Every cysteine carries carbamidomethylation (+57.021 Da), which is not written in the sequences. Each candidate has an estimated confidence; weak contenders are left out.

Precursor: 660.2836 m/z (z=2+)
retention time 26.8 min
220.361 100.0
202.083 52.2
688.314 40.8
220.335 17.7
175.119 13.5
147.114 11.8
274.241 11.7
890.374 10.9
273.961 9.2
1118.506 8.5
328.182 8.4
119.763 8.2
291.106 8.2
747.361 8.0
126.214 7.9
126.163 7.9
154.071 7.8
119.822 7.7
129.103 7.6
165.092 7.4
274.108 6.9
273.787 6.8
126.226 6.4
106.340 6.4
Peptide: SNVESDPDEAEK, 90%
Chemical formula: C52H82N14O26; Calculated monoisotopic mass: 1318.5525 Da; Error: +0.1 ppm; Bond coverage: 4 of 11; Protein match: RE60105p (Dmel\CG32109, Q9VU04); Location: 139-150; Measured neutral mass: 1318.553 Da; Residues the ladder does not order: S1-N2, V3-E4, S5-D6, P7-E11
Ions assigned:
220.361 100.0 unknown
202.083 52.2 b2+
688.314 40.8 y6+
220.335 17.7 unknown
175.119 13.5 unknown
147.114 11.8 y1+
274.241 11.7 unknown
890.374 10.9 y8+
273.961 9.2 unknown
1118.506 8.5 y10+
328.182 8.4 unknown
119.763 8.2 unknown
291.106 8.2 unknown
747.361 8.0 unknown
126.214 7.9 unknown
126.163 7.9 unknown
154.071 7.8 unknown
119.822 7.7 unknown
129.103 7.6 y1-H2O+
165.092 7.4 unknown
274.108 6.9 unknown
273.787 6.8 unknown
126.226 6.4 unknown
106.340 6.4 unknown

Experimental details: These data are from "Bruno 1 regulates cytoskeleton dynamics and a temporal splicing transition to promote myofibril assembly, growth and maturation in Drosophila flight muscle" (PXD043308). The sample material stems from Drosophila melanogaster. Protease used: trypsin. Instrument used: Q Exactive HF. Fragmentation used: HCD.